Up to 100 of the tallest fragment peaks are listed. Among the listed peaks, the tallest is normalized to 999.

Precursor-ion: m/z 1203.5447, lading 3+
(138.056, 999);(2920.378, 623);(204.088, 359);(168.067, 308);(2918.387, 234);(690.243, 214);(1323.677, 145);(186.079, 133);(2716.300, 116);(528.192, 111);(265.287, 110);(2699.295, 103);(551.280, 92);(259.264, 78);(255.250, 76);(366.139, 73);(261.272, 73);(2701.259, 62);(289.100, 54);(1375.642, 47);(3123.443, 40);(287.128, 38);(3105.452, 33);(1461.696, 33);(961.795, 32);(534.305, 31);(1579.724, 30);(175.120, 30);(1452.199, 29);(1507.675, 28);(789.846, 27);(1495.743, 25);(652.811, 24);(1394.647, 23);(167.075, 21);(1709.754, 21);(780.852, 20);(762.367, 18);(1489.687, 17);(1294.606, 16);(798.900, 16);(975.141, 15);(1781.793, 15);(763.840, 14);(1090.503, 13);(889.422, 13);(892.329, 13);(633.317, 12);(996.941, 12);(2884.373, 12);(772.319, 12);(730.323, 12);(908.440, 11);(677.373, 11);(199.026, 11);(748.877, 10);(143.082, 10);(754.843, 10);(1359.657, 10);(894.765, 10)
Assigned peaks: nothing assigned
First choice: not identified
Neutral mass: 3607.612 Da

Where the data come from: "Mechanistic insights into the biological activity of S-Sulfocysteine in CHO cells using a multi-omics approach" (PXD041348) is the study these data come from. The sample was taken from Cricetulus griseus. Recorded for this sample: run type: fraction series; strain: CHO-K1 GS; material: cells; extract: tryptic peptides, high pH reversed-phase fraction; fraction: fraction 2. enzyme=trypsin. Acquisition instrument: timsTOF Pro.